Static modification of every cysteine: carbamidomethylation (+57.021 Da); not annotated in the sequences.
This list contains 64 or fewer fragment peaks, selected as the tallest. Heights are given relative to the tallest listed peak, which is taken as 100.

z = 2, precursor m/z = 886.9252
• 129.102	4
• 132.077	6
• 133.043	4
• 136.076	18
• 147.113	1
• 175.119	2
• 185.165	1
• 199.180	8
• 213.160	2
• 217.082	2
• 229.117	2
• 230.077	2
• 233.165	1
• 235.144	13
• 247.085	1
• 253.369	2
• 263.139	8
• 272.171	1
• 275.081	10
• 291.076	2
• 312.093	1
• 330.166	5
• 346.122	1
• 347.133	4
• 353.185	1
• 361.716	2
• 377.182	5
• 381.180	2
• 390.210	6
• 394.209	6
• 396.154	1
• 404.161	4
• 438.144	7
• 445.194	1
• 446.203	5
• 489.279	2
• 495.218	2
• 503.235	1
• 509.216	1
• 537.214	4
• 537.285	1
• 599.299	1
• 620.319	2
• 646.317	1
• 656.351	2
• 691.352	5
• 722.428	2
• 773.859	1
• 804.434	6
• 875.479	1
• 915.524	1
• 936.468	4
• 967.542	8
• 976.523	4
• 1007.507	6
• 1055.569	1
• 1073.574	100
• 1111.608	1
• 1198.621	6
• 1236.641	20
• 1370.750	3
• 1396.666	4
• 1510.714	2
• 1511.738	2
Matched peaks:
175.119,y1 +R
390.210,y4 +ASG
489.279,y5 +V
620.319,y6 +M
691.352,y7 +A
804.434,y8 +L
875.479,y9 +A
976.523,y10 +T
1073.574,y11 +P
537.285,y11²⁺
1236.641,y12 +Y
1396.666,y13 +C
1510.714,y14 +N
263.139,b2 +YV
377.182,b3 +N
537.214,b4 +C
394.209,y8-NH3²⁺
1055.569,y11-H2O
235.144,a2
509.216,a4
247.085,internal NC-CO
275.081,internal NC
438.144,internal NCY
133.043,imm C(cam)
136.076,imm Y
Possible peptides:
1) YVNCYPTALAMVASGR, confident, 99%
Modifications: only the fixed ones; Theoretical neutral mass: 1771.8386 Da; Error: -1.5 ppm; Share of listed intensity explained: 69%; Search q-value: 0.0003; From protein: Sorbitol dehydrogenase (NEMVEDRAFT_v1g193535, A7SU04); Taxon: Nematostella vectensis; Observed mass: 1771.836 Da; Residues the ladder does not order: Y1-V2, A13-G15

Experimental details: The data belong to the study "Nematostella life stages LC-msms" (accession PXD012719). organism=Nematostella vectensis. The digesting enzyme was trypsin. Measured on Q Exactive. Processing: isotope clusters collapsed and converted to charge 1; other peaks left as measured.